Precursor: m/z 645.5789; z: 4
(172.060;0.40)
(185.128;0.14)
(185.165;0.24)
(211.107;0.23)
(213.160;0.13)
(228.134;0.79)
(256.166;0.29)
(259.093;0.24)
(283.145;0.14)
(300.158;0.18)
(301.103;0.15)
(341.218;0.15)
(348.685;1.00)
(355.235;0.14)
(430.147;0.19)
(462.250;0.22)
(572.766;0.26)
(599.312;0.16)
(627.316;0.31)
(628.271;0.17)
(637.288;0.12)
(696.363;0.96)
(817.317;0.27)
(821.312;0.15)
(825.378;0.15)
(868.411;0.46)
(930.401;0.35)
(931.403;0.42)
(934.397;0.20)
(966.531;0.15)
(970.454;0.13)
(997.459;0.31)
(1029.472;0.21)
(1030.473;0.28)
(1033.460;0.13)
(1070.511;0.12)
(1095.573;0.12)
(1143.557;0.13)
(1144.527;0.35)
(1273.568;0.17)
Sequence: VQIVSIKDYFLEFEGDPHC[+71.0371]LR
Probability: 0.70
Precursor neutral mass: 2578.286 Da
Assignments:
462.250 → y3
599.312 → y4
300.158 → y4++
696.363 → y5
348.685 → y5++
868.411 → y7
997.459 → y8
1144.527 → y9
572.766 → y9++
1273.568 → y10
637.288 → y10++
970.454 → y15++
1070.511 → y17++
228.134 → b2
341.218 → b3
211.107 → b2-NH3
185.165 → int. IV-CO
213.160 → int. IV

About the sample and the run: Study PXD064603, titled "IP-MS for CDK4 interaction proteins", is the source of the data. The sample was taken from Homo sapiens. Sample conditions: strain: HEK-293T; material: cells; genotype: Flag-CDK4 overexpression; treatment: anti-Flag immunoprecipitation; time: 48 h after transfection; extract: Flag M2-agarose pull-down, SDS-PAGE. Protein digestion was performed with trypsin. Measured on Orbitrap Fusion Lumos (HCD).